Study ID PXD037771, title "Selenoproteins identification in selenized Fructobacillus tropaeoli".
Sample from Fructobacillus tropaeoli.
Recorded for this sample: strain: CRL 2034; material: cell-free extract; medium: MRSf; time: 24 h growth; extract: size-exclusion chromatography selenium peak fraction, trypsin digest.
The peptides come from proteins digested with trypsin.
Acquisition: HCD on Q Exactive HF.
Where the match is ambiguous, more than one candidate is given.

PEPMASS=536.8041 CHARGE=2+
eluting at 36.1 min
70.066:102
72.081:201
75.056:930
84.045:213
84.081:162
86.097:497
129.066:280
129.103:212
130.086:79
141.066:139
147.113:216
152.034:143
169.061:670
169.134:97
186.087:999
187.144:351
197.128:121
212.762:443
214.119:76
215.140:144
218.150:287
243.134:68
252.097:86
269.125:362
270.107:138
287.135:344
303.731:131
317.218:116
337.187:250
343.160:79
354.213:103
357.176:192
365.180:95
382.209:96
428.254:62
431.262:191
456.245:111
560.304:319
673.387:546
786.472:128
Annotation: {"V immonium": 72.081, "E-H2O immonium": 84.045, "K-NH3 immonium": 84.081, "L/I immonium": 86.097, "y1-H2O": 129.103, "y1-NH3": 130.086, "y1": 147.113, "b2-NH3": 169.061, "b2": 186.087, "TI-CO internal": 187.144, "TI-H2O internal": 197.128, "NV internal": 214.119, "TI internal": 215.140, "y2": 218.150, "IE internal": 243.134, "b3-H2O": 269.125, "b3-NH3": 270.107, "b3": 287.135, "y3": 317.218, "ENV internal": 343.160, "IEN internal": 357.176, "b4-H2O": 382.209, "y4": 431.262, "IENV internal": 456.245, "y5": 560.304, "y6": 673.387, "y7": 786.472}
ID: GQTIIENVAK
Assignment confidence: high
PTMs: none; Formula: C46H81N13O16; Calculated monoisotopic mass: 1071.5924 Da; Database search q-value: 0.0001; Protein match: UDP-N-acetylglucosamine 1-carboxyvinyltransferase (murA, A0A3F3H0B8)